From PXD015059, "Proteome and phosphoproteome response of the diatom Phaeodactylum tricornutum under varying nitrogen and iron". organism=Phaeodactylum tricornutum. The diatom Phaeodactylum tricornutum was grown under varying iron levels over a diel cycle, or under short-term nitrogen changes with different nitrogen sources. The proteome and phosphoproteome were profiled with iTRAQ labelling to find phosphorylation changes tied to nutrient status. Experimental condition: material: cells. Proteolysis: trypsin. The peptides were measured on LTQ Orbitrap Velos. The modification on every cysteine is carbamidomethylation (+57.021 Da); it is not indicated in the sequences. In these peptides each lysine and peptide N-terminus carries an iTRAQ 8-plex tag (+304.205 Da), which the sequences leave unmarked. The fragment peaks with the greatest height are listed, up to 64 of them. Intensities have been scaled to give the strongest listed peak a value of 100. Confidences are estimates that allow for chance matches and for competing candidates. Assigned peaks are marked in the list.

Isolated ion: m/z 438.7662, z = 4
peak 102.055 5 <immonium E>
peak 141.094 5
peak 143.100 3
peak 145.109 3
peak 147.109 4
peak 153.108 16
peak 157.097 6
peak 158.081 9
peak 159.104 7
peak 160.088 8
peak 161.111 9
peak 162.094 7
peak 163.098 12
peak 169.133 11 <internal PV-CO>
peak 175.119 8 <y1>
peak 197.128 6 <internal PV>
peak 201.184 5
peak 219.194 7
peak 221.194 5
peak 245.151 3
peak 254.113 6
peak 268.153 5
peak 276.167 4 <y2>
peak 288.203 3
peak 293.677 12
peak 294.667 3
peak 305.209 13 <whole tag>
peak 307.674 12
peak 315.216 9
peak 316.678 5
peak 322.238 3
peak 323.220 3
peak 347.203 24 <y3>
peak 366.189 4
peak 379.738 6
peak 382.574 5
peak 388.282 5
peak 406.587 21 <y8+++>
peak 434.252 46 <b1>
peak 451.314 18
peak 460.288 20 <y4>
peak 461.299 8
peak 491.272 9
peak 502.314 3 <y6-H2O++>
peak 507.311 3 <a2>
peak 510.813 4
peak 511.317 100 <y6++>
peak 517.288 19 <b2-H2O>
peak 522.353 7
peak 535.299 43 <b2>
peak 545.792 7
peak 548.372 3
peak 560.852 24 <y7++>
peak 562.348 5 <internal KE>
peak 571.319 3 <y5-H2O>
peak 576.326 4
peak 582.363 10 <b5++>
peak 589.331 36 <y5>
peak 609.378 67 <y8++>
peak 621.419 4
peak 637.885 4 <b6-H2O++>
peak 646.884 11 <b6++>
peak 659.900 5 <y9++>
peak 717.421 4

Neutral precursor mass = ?
It is 1751.036 Da, since (m/z − 1.00728) × 4 gives that value.

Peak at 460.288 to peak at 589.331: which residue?
gap=129.043; residue=glutamate (E); residue mass=129.043

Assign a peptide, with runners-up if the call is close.
1) ETPVKEIATR - very strong, 99%

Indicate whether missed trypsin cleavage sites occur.
Total missed: 1 (after K5).

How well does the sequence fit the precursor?
The calculated m/z is 438.7673, so the error is -2.6 ppm.

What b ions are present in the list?
b1, b2, b5 and b6.